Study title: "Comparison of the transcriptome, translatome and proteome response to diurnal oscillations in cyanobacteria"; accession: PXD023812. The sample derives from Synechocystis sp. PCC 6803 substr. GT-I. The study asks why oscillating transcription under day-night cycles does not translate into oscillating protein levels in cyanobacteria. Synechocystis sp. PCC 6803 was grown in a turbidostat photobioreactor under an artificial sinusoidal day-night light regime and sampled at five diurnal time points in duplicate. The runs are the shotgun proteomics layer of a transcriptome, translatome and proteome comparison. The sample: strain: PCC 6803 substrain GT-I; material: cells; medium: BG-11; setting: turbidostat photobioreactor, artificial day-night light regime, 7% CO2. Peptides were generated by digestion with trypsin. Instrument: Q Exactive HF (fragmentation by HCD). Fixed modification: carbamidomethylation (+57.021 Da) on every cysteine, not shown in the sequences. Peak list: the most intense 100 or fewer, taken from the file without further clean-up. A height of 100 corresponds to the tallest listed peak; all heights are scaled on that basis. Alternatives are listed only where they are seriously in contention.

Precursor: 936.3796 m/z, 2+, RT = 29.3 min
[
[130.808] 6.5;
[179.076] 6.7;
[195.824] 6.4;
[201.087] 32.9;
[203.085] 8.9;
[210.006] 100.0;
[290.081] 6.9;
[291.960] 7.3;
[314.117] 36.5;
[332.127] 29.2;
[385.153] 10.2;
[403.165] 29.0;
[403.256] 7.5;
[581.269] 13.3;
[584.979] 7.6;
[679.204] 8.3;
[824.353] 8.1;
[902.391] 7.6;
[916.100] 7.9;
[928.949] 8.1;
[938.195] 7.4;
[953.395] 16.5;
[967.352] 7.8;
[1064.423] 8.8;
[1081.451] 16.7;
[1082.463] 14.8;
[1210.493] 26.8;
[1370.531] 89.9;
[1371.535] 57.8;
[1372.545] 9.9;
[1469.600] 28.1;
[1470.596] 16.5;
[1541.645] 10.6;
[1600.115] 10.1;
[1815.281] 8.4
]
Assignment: EAMAVCEQEQDYQS[Formyl]R 0.85
PTMs: formylation on S14; Elemental formula: C74H114N22O31S2; Monoisotopic mass: 1870.7462 Da; Mass error: -0.8 ppm; Explained intensity: 68%; Bond coverage: 9 of 14; Organism: Synechocystis sp.; Measured neutral mass: 1870.745 Da; Order not shown by the fragments: E1-A2, Q10-D11, Y12-R15
Explained peaks: b2 201.087, int AM 203.085, int CE 290.081, b3-H2O 314.117, b3 332.127, b4-H2O 385.153, b4 403.165, y4 581.269, y6 824.353, y7 953.395, y8-NH3 1064.423, y8 1081.451, y8 isotope 1082.463, y9 1210.493, y10 1370.531, y10 isotope 1371.535, y10 2nd isotope 1372.545, y11 1469.600, y11 isotope 1470.596